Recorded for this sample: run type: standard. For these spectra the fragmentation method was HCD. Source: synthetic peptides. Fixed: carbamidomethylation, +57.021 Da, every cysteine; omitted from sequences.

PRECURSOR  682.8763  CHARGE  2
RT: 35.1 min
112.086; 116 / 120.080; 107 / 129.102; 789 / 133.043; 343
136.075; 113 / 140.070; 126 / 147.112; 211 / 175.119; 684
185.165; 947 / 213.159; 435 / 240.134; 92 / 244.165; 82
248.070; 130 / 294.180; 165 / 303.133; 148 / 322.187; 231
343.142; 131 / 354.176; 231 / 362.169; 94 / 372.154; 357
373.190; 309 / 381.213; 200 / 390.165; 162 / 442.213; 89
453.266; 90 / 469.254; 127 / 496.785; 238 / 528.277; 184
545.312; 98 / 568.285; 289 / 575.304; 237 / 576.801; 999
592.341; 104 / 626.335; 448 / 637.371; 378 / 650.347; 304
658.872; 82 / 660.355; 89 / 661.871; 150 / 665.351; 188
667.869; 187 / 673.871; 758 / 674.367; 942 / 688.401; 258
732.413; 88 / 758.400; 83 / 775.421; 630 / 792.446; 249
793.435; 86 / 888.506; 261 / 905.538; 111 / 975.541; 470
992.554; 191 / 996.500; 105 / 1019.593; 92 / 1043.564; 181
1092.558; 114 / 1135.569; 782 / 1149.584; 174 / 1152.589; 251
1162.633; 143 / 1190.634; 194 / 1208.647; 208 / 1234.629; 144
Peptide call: LVCSLSLNRFR
Assignment confidence: 99%
Mods: only the fixed ones; Elemental formula: C59H101N19O16S; Precursor error: -1.0 ppm; Measured neutral mass: 1363.738 Da
Identified fragments: [(175.119, "y1"), (322.187, "y2"), (792.446, "y6"), (905.538, "y7"), (453.266, "y7 2+"), (992.554, "y8"), (496.785, "y8 2+"), (1152.589, "y9"), (576.801, "y9 2+"), (626.335, "y10 2+"), (213.159, "b2"), (373.190, "b3"), (1043.564, "b9"), (1190.634, "b10"), (575.304, "y4-NH3"), (775.421, "y6-NH3"), (888.506, "y7-NH3"), (975.541, "y8-NH3"), (1135.569, "y9-NH3"), (568.285, "y9-NH3 2+"), (1234.629, "y10-NH3"), (442.213, "b4-H2O"), (185.165, "a2"), (1162.633, "a10"), (673.871, "p-H2O 2+"), (674.367, "p-NH3 2+"), (248.070, "CS internal"), (112.086, "immonium R-NH3"), (120.080, "immonium F"), (133.043, "immonium C(cam)")]